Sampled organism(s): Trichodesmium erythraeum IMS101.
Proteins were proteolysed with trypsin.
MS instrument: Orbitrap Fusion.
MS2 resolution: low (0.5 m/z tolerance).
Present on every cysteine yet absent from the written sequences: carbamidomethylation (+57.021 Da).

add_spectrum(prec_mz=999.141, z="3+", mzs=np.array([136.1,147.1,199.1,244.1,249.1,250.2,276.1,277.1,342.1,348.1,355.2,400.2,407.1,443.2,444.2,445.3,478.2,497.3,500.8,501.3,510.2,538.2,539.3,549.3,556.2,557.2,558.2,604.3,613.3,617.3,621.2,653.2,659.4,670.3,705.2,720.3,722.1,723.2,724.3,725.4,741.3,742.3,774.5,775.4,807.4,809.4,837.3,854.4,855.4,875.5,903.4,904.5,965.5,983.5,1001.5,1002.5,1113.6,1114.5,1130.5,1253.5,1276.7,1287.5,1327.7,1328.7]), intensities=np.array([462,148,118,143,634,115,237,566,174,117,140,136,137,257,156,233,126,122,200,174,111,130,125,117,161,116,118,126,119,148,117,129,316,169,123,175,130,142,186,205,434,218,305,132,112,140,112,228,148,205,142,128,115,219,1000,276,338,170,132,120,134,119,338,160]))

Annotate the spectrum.
Y immonium = 136.1, y1 = 147.1, a2 = 249.1, b2 = 277.1, b3 = 348.1, y4 = 445.3, y9++ = 500.8, y5 = 558.2, y6 = 659.4, b7 = 720.3, y7 = 774.5, y7 M+1 = 775.4, y8 = 903.4, y9-NH3 = 983.5, y17++ = 1001.5, y10 = 1113.6, y10 M+1 = 1114.5, y11 = 1276.7

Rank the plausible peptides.
IYAGDEACDKYGTFQYLPEDTLNAIK - very high, 99%

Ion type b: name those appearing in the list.
b2, b3 and b7.

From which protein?
Isocitrate dehydrogenase [NADP] (Tery_0071, Q11A94), residues 68 to 93.

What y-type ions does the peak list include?
y1, y4, y5, y6, y7, y8, y9, y10, y11 and y17.